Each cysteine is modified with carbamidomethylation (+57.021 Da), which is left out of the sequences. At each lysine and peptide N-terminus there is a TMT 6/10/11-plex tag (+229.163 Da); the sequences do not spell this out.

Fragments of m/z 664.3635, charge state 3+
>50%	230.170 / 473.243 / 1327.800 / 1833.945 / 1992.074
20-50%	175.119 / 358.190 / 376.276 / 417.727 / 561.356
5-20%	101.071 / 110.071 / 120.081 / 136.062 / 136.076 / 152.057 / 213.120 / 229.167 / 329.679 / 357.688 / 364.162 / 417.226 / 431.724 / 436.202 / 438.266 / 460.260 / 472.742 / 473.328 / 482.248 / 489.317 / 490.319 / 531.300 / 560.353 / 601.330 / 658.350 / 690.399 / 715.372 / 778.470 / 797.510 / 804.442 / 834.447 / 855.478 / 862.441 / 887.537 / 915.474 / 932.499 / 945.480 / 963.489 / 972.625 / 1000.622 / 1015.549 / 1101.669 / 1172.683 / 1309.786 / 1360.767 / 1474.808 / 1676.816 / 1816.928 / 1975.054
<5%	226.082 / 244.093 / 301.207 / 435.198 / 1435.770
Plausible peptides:
1. GNEKITMQNLNDR (0.45)
2. GNEKLTMQNLNDR (0.10)
These differ only by I and L, which have the same mass.
Ion assignments under the best match: whole tag (230.170), y1 (175.119), b9 (1474.808), b8 (1360.767), b6 (1101.669), b5 (1000.622), b4 (887.537), immonium Q (101.071), a5 (972.625)

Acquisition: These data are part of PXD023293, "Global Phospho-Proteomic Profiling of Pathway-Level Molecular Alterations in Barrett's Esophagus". The origin of the sample is Homo sapiens. Experimental condition: material: esophageal biopsy; multiplexed: Barrett's esophagus, paired adjacent normal and non-Barrett's control biopsies. Digestion of the proteins employed trypsin. Instrument of acquisition: Q Exactive HF-X. Fragment m/z values are singly charged equivalents where a charge could be assigned, and as recorded otherwise.